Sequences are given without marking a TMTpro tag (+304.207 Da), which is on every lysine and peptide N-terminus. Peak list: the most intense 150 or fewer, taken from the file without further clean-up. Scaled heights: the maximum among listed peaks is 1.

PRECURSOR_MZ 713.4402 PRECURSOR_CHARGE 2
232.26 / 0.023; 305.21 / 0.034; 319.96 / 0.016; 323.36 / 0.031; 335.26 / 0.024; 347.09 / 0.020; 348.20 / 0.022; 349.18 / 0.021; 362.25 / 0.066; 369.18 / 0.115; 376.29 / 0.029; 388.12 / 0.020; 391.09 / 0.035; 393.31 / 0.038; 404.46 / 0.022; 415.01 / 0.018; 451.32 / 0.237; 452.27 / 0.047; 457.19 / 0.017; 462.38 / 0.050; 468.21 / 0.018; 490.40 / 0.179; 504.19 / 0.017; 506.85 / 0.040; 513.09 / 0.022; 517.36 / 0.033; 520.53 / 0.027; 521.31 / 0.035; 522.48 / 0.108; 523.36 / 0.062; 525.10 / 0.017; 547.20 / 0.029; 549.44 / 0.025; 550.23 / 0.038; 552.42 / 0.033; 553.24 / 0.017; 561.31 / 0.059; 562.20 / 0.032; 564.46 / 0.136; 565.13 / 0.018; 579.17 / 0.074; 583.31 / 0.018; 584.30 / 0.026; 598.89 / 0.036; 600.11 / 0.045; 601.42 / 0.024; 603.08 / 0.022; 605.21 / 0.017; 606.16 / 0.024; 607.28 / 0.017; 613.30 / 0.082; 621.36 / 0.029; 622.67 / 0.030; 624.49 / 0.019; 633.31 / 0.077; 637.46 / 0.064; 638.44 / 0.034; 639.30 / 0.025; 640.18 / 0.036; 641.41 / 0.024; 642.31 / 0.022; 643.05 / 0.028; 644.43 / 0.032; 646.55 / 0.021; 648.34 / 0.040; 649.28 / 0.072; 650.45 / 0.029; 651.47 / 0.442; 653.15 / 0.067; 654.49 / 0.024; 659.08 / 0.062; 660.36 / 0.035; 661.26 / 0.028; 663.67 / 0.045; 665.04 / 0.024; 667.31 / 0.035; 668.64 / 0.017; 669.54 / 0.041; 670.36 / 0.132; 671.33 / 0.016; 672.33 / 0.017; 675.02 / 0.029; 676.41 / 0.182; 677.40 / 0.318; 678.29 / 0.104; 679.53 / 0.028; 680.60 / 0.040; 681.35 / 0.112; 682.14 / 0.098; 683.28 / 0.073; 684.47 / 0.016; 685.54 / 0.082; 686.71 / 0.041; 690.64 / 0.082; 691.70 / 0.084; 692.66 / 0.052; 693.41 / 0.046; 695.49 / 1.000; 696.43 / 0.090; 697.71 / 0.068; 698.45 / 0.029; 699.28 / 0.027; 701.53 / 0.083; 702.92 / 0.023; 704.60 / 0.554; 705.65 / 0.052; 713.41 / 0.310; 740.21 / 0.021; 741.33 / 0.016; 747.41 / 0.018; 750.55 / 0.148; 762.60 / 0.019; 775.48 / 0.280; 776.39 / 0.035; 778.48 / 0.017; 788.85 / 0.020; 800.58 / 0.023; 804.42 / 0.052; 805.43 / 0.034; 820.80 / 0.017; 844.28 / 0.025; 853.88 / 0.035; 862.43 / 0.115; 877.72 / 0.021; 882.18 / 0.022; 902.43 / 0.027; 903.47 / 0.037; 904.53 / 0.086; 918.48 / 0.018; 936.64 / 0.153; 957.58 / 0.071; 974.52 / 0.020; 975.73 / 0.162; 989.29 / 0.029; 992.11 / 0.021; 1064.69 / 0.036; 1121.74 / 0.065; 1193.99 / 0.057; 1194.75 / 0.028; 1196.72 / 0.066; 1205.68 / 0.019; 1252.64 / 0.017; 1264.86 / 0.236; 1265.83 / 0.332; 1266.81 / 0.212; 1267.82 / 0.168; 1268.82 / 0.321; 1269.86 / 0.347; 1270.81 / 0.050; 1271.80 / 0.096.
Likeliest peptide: GQWVSLK
Probability: 98%
Mods: only the fixed ones; Calculated mass: 1424.8637 Da; Backbone bonds with an ion: 6 of 6; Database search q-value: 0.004; Protein: Large ribosomal subunit protein eL21 (RpL21, Q9V9M7); Measured neutral mass: 1424.866 Da
Peak assignments:
362.25: b1
451.32: y1
452.27: y1 iso1
462.38: a2
490.40: b2
564.46: y2
648.34: a3
651.47: y3
676.41: b3
704.60: prec-H2O^2
750.55: y4
775.48: b4
776.39: b4 iso1
862.43: b5
936.64: y5
957.58: b6-H2O
975.73: b6
1064.69: y6

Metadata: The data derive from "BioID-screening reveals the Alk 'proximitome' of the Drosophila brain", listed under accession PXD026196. Sample source (organism): Drosophila melanogaster. The study maps proteins in proximity to the receptor tyrosine kinase Alk in the Drosophila larval brain by in vivo proximity labelling with BirA*, TurboID and miniTurbo fused to endogenous Alk via CRISPR/Cas9 knock-in. Biotinylated proteins were enriched on streptavidin and quantified by multiplexed TMTpro LC-MS/MS against control brains. Recorded for this sample: material: larval brain; extract: streptavidin pull-down of biotinylated proteins. Proteins were cut into peptides with trypsin. Measured on Orbitrap Fusion Lumos (CID). Fragment m/z values are accurate only to about 0.5.